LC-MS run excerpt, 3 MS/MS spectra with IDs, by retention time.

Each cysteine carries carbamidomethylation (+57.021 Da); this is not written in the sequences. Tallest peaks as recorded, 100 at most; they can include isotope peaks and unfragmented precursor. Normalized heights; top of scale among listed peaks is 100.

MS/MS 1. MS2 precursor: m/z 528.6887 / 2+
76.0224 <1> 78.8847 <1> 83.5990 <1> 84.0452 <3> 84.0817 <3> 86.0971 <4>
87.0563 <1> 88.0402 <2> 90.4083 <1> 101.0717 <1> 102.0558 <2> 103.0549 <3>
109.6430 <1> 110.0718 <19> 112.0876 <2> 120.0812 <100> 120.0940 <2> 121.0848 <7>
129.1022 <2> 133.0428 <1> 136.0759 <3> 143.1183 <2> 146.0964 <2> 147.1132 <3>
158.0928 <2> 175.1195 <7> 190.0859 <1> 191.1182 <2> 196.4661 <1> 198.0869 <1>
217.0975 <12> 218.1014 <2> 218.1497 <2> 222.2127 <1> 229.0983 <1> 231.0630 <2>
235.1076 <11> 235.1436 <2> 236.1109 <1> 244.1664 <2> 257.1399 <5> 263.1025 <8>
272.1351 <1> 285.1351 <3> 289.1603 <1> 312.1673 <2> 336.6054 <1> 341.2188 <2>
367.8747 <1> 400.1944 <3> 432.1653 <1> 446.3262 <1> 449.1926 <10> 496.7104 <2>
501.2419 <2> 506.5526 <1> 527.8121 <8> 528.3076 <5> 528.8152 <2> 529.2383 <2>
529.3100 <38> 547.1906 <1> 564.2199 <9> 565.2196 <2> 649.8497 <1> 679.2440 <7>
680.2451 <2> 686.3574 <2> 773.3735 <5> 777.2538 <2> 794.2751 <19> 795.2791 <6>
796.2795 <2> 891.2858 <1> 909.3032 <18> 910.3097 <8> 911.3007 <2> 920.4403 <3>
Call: FDDDDCNR
Match probability: 0.99
Bonds covered: 7 of 7
Peak assignments: 87.0563: imm(N), 88.0402: imm(D), 112.0876: imm(R-NH3), 120.0812: imm(F), 121.0848: imm(F) 13C, 133.0428: imm(C(cam)), 158.0928: y1-NH3, 175.1195: y1, 231.0630: internal-DD, 235.1076: a2, 236.1109: a2 13C, 263.1025: b2, 272.1351: y2-NH3, 289.1603: y2, 432.1653: y3-NH3, 449.1926: y3, 547.1906: y4-NH3, 564.2199: y4, 565.2196: y4 13C, 679.2440: y5, 680.2451: y5 13C, 777.2538: y6-NH3, 794.2751: y6, 795.2791: y6 13C, 796.2795: y6 13C2, 891.2858: y7-H2O, 909.3032: y7, 910.3097: y7 13C

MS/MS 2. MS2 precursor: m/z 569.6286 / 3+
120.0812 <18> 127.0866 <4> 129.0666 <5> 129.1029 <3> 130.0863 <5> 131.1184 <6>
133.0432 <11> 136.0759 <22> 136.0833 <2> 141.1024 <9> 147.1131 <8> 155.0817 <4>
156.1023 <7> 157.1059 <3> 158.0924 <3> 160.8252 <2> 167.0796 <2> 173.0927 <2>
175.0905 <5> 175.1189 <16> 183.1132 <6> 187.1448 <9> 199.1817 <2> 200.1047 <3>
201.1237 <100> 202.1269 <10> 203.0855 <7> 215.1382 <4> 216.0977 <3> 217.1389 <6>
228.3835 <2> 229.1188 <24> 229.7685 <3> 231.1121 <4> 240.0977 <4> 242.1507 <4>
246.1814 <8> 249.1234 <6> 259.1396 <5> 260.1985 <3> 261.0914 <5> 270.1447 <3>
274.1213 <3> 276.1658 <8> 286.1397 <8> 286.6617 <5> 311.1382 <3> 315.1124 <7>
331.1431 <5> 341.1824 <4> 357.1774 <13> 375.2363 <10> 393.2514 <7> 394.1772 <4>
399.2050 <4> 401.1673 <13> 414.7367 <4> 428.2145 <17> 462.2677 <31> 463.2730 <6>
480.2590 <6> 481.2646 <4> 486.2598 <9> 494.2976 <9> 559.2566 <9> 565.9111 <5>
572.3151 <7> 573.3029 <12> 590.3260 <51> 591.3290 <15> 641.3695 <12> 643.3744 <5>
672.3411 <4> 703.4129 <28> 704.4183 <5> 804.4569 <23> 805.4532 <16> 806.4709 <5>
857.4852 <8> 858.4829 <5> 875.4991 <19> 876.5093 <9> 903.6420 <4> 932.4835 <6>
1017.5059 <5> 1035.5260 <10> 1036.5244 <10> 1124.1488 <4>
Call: DLQAMLCATLQSVTR
Match probability: 0.90
Bonds covered: 13 of 14
Peak assignments: 133.0432: imm(C(cam)), 155.0817: internal-AT-H2O, 158.0924: y1-NH3, 173.0927: internal-AT, 175.0905: internal-AM-CO, 175.1189: y1, 187.1448: internal-TL-CO, 200.1047: internal-QA, 201.1237: a2, 202.1269: a2 13C, 203.0855: internal-AM, 215.1382: internal-TL, 216.0977: internal-QS, 229.1188: b2, 242.1507: internal-LQ, 259.1396: y2-NH3, 274.1213: internal-LC, 276.1658: y2, 286.6617: y5-H2O++, 331.1431: internal-QAM, 357.1774: b3, 375.2363: y3, 428.2145: b4, 462.2677: y4, 463.2730: y4 13C, 559.2566: b5, 572.3151: y5-H2O, 573.3029: y5-NH3, 590.3260: y5, 591.3290: y5 13C, 672.3411: b6, 703.4129: y6, 704.4183: y6 13C, 804.4569: y7, 805.4532: y7 13C, 857.4852: y8-H2O, 858.4829: y8-H2O 13C, 875.4991: y8, 876.5093: y8 13C, 1017.5059: y9-H2O, 1035.5260: y9, 1036.5244: y9 13C

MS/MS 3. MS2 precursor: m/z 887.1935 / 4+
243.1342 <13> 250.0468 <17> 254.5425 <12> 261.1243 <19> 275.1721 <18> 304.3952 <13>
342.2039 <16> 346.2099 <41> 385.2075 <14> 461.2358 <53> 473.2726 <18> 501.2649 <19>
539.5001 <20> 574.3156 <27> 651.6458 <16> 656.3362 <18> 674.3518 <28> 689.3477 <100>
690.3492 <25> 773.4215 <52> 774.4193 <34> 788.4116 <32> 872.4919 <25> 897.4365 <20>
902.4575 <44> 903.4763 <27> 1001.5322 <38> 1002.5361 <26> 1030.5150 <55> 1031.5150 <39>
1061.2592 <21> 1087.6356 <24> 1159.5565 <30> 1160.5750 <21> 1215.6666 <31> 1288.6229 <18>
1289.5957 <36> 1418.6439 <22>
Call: TLPYLVSNVVELLDLEDNTEEEGANVDLDAQK
Match probability: 0.90
Bonds covered: 11 of 31
Peak assignments: 243.1342: internal-EL, 261.1243: internal-PY, 275.1721: y2, 342.2039: internal-VEL, 346.2099: y3, 461.2358: y4, 473.2726: internal-PYLV, 574.3156: y5, 674.3518: internal-PYLVSN, 689.3477: y6, 690.3492: y6 13C, 788.4116: y7, 902.4575: y8, 1030.5150: y10, 1031.5150: y10 13C, 1159.5565: y11, 1215.6666: b11, 1288.6229: y12

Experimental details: For digestion, trypsin was used. Precursors were fragmented using HCD.